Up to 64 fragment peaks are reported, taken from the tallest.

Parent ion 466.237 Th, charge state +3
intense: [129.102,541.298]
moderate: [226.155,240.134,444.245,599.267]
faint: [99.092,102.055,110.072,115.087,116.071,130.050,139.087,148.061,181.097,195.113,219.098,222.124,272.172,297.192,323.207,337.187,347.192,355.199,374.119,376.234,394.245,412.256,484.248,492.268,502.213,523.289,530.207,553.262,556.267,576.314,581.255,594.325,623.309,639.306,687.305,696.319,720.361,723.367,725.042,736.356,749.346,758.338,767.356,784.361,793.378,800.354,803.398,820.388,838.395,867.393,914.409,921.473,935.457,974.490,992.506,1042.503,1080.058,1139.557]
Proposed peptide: EKPKEEDPPKAE
Reliability: firm, 99%
Molecular formula: C60H97N15O23
Backbone bonds with an ion: 8 of 11
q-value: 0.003
From protein: Enamelin (ENAM, Q9NRM1)
Position in protein: 225-236
Species: Homo sapiens
Observed mass: 1395.689 Da
Order taken from the database: E1-K2, E5-D7
Interpreted peaks:
102.06: a1
130.05: y1-H2O
148.06: y1
195.11: int PP
219.10: y2
226.16: int KP
240.13: b2-H2O
297.19: int PKA
323.21: int PPK
337.19: b3-H2O
347.19: y3
355.20: b3
374.12: int EED
394.25: int PPKA
444.25: y4
502.21: int KEED
523.29: y5-H2O
541.30: y5
594.33: b5-H2O
599.27: int PKEED
696.32: int PKEEDP
723.37: b6-H2O
767.36: y7-H2O
838.40: b7-H2O
914.41: y8
1042.50: y9
1139.56: y10

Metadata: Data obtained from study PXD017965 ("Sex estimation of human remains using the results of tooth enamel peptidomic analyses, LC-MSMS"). The biological material was derived from Homo sapiens. Recorded for this sample: material: tooth enamel (archaeological remains). These are peptides measured without any protease digest. Tandem mass spectra were obtained on Q Exactive.